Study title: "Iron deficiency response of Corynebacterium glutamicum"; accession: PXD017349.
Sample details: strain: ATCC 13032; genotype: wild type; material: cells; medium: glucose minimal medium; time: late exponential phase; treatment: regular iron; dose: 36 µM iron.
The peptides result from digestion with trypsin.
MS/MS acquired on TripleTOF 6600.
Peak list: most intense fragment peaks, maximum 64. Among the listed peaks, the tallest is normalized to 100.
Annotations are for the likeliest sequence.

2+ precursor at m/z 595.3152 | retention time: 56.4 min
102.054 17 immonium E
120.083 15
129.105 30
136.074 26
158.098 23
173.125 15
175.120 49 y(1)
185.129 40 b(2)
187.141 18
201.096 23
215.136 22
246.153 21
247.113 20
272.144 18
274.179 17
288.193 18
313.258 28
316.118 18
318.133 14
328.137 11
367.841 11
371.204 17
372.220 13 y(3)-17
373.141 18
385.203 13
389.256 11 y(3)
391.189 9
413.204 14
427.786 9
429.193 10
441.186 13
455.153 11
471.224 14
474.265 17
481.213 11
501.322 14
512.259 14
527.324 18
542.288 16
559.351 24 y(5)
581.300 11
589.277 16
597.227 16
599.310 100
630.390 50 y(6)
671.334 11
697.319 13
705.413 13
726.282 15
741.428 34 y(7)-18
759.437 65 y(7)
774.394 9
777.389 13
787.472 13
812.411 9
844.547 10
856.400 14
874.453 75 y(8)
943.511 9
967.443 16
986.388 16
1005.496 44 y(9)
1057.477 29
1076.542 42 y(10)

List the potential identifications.
  IAMDEAGITLR 0.99

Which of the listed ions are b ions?
b2.